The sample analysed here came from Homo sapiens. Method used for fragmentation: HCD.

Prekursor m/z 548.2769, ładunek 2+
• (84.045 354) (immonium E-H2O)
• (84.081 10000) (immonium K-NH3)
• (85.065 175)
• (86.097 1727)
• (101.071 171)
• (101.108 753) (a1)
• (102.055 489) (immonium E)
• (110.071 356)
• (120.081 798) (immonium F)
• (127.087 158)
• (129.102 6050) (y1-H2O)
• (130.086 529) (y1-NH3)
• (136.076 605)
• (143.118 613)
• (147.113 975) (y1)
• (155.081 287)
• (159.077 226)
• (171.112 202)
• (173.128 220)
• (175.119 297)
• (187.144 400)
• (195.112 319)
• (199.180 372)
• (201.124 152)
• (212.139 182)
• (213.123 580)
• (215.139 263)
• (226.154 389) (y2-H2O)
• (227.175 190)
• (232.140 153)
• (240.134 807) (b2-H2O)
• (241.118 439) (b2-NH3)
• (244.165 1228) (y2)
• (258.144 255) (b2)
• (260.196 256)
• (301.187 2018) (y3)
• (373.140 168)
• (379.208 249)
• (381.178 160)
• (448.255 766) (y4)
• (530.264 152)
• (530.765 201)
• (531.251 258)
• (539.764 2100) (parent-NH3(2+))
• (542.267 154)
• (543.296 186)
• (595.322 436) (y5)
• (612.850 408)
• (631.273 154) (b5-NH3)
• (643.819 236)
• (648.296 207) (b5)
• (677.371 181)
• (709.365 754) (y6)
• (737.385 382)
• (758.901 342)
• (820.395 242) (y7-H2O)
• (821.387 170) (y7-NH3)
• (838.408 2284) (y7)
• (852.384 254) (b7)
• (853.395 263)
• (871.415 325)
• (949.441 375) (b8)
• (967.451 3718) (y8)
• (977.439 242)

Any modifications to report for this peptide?
The answer is no.

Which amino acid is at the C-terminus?
Lysine, i.e. K.

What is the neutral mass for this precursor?
That works out to 1094.539 Da: (m/z − 1.00728) × 2.

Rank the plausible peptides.
KEENFFGPK (confidence 0.99)